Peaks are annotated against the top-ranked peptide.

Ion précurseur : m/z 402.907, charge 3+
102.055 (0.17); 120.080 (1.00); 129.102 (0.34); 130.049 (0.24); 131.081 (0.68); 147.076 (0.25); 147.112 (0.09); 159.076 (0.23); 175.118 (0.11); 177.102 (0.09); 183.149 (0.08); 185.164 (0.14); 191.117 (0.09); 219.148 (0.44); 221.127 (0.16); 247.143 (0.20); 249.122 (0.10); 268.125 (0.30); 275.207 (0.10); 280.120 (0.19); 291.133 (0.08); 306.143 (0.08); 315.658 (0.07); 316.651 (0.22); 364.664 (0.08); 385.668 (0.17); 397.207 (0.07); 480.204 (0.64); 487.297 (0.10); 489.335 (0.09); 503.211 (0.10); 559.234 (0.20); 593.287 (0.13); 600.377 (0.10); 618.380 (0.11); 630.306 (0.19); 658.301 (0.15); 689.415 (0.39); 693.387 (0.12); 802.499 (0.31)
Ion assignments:
* 147.112 = y1+
* 275.207 = y2+
* 489.335 = y4+
* 618.380 = y5+
* 689.415 = y6+
* 802.499 = y7+
* 159.076 = b2+
* 306.143 = b3+
* 129.102 = y1-H2O+
* 131.081 = a2+
* 102.055 = imm. E
* 120.080 = imm. F
Leading candidate: SAFVIAETLKK (confidence 99%)
Elemental formula: C56H95N13O16; Intensity explained: 43%; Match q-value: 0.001; Protein match: Reticulocalbin-2-like (LOC116288785, A0A6P8HFX3); Observed mass: 1205.699 Da; Peptide ends: one end was not made by the enzyme

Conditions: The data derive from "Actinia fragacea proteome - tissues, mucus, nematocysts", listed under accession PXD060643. The biological source of the sample is Actinia fragacea. Conditions of this sample: extract: SDT buffer protein extract, trypsin digest. The protease here was trypsin. Which instrument and fragmentation? Q Exactive HF and HCD.